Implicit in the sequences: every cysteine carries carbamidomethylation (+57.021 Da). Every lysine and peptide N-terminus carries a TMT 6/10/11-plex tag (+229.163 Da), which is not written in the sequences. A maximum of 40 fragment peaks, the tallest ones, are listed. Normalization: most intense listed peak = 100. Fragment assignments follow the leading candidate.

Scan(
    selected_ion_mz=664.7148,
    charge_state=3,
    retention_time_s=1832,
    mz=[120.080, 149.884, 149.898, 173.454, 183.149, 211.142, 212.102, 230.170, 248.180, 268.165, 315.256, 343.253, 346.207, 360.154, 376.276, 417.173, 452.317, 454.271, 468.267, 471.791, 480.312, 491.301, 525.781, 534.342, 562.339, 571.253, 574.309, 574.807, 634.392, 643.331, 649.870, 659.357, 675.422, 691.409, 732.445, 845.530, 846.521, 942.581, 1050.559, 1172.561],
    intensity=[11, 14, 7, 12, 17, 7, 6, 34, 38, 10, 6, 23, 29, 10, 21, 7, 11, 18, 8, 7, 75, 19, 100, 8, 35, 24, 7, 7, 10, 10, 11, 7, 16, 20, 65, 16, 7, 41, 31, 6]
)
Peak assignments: 491.301: y2 +KD; 562.339: y3 +A; 675.422: y4 +L; 732.445: y5 +G; 845.530: y6 +L; 942.581: y7 +P; 471.791: y7^2+; 343.253: b1 +L; 480.312: b2 +H; 634.392: b4 +PG; 691.409: b5 +G; 346.207: b5^2+; 468.267: b7^2+ +PF; 1050.559: b8 +D; 525.781: b8^2+; 574.309: b9^2+ +P; 659.357: b11^2+ +LG; 315.256: a1; 452.317: a2; 183.149: internal PL-CO; 211.142: internal PL; 212.102: internal PGG; 268.165: internal PLG; 360.154: internal PFD; 417.173: internal GPFD; 571.253: internal PGGPFD; 120.080: Imm-F; 230.170: tag ion; 574.807: b9^2+ isotope
Peptide candidates:
  LHPGGPFDPLGLAKD [99%]
Chemical formula: C87[13C]8H148N20[15N]2O24; Calculated monoisotopic mass: 1991.1246 Da; Backbone bonds with an ion: 11 of 14; Measured neutral mass: 1991.123 Da; Cleavage: one end was not made by the enzyme; Residues the ladder does not order: P3-G4, P6-F7, K14-D15

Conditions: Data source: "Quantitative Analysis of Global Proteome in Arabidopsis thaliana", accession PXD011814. Derived from Arabidopsis thaliana. The sample: material: seedling. Proteolytic enzyme: trypsin. Data were collected with HCD fragmentation on Q Exactive.